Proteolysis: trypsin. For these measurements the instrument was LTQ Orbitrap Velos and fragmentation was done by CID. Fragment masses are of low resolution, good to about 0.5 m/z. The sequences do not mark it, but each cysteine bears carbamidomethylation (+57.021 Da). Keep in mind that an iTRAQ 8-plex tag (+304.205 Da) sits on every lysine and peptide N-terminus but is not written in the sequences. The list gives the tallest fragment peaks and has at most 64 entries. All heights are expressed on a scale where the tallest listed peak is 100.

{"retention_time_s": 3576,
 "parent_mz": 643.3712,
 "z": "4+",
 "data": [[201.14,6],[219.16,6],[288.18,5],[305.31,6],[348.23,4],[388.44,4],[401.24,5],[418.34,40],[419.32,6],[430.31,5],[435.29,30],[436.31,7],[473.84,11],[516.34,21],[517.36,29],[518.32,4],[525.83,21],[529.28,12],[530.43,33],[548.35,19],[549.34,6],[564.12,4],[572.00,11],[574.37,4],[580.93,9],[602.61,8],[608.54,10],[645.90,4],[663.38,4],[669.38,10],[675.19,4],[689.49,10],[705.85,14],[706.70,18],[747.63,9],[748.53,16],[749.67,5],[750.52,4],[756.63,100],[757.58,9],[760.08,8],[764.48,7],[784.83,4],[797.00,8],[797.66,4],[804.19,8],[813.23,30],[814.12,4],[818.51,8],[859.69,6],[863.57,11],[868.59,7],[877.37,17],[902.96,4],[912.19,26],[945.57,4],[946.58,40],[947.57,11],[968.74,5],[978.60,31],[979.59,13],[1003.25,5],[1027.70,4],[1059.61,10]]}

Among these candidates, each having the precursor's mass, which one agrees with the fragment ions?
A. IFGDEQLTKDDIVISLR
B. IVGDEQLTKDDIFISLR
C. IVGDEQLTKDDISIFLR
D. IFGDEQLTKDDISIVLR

Which one? C, IVGDEQLTKDDISIFLR.

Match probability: 0.99
Peaks accounted for:
y2+ 288.18
b1+ 418.34
b1+ isotope 419.32
y3+ 435.29
y3+ isotope 436.31
b6++ 473.84
b2+ 517.36
b2+ isotope 518.32
y4-H2O+ 530.43
y4+ 548.35
y4+ isotope 549.34
b8-H2O++ 572.00
b3+ 574.37
b8++ 580.93
b4+ 689.49
y9++ 705.85
y10-H2O++ 747.63
y6+ 748.53
y6+ isotope 749.67
y10++ 756.63
b9++ 797.00
y11-H2O++ 804.19
y11++ 813.23
b5+ 818.51
y7+ 863.57
y12++ 877.37
b11++ 912.19
b6+ 946.58
b6+ isotope 947.57
b12++ 968.74
y8+ 978.60
y8+ isotope 979.59
y15++ 1027.70
b7+ 1059.61